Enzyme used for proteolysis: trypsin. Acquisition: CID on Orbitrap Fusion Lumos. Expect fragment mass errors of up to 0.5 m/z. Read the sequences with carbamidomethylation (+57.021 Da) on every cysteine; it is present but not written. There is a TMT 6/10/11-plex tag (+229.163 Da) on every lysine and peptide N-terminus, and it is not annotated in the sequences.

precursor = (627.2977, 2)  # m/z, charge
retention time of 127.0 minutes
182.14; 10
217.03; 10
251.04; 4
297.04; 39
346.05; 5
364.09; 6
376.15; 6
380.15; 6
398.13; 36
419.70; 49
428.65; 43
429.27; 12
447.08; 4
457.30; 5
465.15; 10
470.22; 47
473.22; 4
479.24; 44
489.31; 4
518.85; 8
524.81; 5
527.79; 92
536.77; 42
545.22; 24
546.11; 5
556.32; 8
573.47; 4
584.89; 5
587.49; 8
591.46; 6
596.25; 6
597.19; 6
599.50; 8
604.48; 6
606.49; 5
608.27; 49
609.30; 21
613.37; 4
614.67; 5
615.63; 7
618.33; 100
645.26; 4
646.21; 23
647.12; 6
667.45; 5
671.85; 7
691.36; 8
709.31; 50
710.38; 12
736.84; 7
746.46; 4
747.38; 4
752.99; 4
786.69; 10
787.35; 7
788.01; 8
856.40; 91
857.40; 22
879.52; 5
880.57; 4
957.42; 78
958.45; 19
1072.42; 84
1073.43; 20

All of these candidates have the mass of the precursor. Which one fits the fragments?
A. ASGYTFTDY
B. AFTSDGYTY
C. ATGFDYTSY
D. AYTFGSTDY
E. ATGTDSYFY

A, sequence ASGYTFTDY. Matched b and y ions by option: 10 for A, 3 for B, 3 for C, 6 for D and 2 for E.

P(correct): 99%
Ion assignments:
618.33: prec-18^2
856.40: b6
1072.42: b8
957.42: b7
709.31: b5
608.27: b4
297.04: y2
398.13: y3
545.22: y4
646.21: y5
857.40: b6+i
609.30: b4+i
1073.43: b8+i
958.45: b7+i
710.38: b5+i
182.14: y1
691.36: b5-18
380.15: y3-18
647.12: y5+i
546.11: y4+i